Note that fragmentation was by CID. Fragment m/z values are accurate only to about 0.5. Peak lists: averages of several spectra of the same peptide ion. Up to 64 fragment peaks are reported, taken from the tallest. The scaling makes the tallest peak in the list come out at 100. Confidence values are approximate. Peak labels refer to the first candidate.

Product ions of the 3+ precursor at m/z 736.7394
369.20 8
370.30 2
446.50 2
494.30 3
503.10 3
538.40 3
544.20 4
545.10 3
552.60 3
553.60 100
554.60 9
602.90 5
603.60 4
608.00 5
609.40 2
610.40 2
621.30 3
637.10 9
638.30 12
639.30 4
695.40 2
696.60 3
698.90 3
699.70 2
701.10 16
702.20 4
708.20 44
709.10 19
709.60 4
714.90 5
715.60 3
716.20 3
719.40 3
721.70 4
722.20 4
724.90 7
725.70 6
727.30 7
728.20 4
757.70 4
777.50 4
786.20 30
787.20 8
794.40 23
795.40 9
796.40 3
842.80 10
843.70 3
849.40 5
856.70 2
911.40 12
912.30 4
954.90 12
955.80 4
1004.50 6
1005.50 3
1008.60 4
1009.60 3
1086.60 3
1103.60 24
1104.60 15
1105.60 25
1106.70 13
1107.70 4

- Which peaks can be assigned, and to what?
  {"y3+ +PPR": 369.20, "y10+": 1105.60, "y10++": 553.60, "y11++ +V": 602.90, "y13++ +PI": 708.20, "y15++ +GV": 786.20, "y16++ +L": 842.80, "y18++ +SH": 954.90, "b5+": 638.30, "b6+ +G": 695.40, "b7+ +V": 794.40, "b9+ +PI": 1004.50, "b10+ +V": 1103.60, "b5-NH3+": 621.30, "y3+ 13C": 370.30, "b5+ 13C": 639.30, "b7+ 13C": 795.40, "b9+ 13C": 1005.50, "b10+ 13C": 1104.60, "y10+ 13C": 1106.70}

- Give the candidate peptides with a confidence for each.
    NWSHLGVPIVPPSQQAKPPR (prob. 0.99)

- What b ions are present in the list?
  b5, b6, b7, b9 and b10.

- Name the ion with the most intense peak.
  Ion: y10++. m/z: 553.60. Corresponds to the last 10 residues (PPSQQAKPPR), charge 2+.